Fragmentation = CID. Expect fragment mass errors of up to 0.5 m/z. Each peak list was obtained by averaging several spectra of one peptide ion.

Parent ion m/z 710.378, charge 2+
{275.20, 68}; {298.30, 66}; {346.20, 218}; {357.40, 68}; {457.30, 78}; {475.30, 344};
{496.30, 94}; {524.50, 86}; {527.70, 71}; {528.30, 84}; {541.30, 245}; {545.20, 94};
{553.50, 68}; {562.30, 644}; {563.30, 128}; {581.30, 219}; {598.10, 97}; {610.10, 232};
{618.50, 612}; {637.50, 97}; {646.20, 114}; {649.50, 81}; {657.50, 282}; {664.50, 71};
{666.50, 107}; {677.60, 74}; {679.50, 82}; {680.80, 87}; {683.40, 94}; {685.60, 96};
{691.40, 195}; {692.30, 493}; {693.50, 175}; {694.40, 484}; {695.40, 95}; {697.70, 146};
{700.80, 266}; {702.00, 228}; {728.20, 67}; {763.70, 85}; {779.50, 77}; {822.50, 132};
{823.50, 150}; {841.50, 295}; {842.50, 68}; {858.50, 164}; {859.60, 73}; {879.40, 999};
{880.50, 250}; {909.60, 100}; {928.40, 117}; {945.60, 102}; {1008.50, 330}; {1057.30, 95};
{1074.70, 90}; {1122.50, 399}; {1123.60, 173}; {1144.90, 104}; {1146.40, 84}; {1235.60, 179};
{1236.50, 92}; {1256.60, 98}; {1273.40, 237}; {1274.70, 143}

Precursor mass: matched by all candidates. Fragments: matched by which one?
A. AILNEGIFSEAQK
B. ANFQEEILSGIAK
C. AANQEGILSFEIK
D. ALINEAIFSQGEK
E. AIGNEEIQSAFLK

A fits best. How many b and y ions does each candidate match? 17 for A, 3 for B, 1 for C, 10 for D and 4 for E.

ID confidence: 0.99
Labelled peaks: 275.20 [y2], 298.30 [b3], 346.20 [y3], 457.30 [y4-H2O], 475.30 [y4], 541.30 [b5], 562.30 [y5], 563.30 [y5 13C], 581.30 [b6-NH3], 618.50 [y11++], 683.40 [a7], 692.30 [y6-NH3], 694.40 [b7-NH3], 695.40 [b7-NH3 13C], 822.50 [y7], 841.50 [b8-NH3], 842.50 [b8-NH3 13C], 858.50 [b8], 859.60 [b8 13C], 879.40 [y8], 880.50 [y8 13C], 928.40 [b9-NH3], 945.60 [b9], 1008.50 [y9], 1122.50 [y10], 1123.60 [y10 13C], 1235.60 [y11], 1236.50 [y11 13C], 1256.60 [b12-NH3]